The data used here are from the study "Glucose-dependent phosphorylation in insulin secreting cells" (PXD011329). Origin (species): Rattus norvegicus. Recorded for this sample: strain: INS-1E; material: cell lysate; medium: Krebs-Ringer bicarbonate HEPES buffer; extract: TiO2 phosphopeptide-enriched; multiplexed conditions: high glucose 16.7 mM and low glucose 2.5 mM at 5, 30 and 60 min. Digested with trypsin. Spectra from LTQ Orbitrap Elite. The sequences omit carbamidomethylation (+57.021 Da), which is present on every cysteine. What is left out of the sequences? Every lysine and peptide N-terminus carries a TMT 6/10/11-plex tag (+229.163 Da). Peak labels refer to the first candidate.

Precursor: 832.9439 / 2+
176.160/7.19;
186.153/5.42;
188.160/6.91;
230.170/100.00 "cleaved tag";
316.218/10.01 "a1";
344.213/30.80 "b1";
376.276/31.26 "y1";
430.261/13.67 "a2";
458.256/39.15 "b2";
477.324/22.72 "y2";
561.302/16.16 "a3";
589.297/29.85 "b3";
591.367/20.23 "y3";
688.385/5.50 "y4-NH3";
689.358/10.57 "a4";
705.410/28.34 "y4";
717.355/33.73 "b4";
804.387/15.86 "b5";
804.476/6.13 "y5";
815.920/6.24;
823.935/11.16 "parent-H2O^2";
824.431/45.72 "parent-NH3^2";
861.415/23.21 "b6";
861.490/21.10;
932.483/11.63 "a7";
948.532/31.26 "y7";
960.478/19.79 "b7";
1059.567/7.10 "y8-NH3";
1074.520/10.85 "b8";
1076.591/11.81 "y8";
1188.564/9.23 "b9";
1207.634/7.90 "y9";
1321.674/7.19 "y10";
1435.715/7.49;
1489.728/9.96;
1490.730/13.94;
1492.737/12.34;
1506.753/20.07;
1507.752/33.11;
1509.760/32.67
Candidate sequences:
- NNMQSGVNNTK: 0.99
Modifications: only the fixed ones | Chemical formula: C62[13C]8H119N19[15N]2O23S | Calculated monoisotopic mass: 1663.8717 Da | Intensity explained: 78% | Cleavages seen: 10 of 10 | Organism: Rattus norvegicus | Precursor neutral mass: 1663.873 Da